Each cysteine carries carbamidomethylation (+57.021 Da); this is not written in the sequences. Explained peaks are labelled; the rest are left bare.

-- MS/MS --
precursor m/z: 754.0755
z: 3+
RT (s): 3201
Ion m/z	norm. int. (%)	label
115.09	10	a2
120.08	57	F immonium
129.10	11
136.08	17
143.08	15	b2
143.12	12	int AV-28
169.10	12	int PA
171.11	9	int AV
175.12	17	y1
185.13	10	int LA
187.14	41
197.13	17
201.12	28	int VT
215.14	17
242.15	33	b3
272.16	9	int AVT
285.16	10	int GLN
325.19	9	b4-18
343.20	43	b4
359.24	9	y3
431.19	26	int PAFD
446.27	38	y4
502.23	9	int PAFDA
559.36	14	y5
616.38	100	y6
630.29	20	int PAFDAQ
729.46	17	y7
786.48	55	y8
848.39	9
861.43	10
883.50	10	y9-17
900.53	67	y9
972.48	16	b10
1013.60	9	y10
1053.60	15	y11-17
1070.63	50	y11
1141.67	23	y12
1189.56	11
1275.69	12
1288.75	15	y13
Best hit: AAVTPAFDAQFAGLNGLGISLAR
Chance of being right: 0.99
Monoisotopic mass: 2259.2012 Da
Intensity explained: 84%
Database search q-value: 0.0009

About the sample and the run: The origin of the sample is Medicago x varia. Digestion enzyme: trypsin.